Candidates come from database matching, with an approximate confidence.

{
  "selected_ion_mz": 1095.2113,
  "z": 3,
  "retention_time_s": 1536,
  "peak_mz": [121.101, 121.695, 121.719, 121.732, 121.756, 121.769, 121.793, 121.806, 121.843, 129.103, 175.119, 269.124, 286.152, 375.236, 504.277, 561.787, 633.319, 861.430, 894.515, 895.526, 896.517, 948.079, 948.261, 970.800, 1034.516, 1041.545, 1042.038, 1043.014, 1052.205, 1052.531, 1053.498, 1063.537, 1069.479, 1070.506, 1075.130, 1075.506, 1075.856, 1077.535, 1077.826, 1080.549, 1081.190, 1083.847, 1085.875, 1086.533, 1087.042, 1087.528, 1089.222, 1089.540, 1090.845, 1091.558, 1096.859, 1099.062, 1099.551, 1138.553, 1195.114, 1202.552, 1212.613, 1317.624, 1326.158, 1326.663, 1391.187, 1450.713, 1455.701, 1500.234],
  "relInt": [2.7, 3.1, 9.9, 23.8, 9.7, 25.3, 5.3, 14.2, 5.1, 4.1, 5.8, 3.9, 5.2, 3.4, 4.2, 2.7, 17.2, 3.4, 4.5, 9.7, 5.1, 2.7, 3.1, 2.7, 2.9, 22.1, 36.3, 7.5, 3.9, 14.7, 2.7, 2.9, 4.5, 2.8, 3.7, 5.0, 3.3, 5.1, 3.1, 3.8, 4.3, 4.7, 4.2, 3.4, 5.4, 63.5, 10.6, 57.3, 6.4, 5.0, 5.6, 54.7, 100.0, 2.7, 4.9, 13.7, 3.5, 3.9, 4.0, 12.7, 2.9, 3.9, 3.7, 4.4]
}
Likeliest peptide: ERVPSGMHARPSVHQALLDDPELDEEISR
Posterior probability: 0.90
Mods: none
Theoretical neutral mass: 3282.6051 Da
Precursor error: +2.1 ppm
Share of listed intensity explained: 46%
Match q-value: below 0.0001
Protein: 3'-phosphate/5'-hydroxy nucleic acid ligase (Amuc_0909, B2UQK6)
Position in protein: 98-126
Taxon: Akkermansia muciniphila
Observed mass: 3282.612 Da
Explained peaks: 1087.528 is y9, 1089.540 is parent-NH3+++, 1099.062 is b20++, 1042.038 is b19++ iso1, 1041.545 is b19++, 633.319 is y5, 1202.552 is y10, 1089.222 is parent-H2O+++, 175.119 is y1, 286.152 is b2, 504.277 is y4, 1326.158 is b24++, 1317.624 is b24-NH3++, 269.124 is b2-NH3, 375.236 is y3, 861.430 is y7, 1070.506 is y9-NH3, 1138.553 is b21-H2O++

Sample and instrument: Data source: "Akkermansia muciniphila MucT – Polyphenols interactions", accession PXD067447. The analysed material came from Akkermansia muciniphila ATCC BAA-835. Sample conditions: strain: MucT (ATCC BAA-835); material: cells; medium: basal medium; treatment: vehicle control; time: 21 h. Enzymatic digestion was performed using trypsin. Mass spectrometer Orbitrap Exploris 480, fragmentation HCD.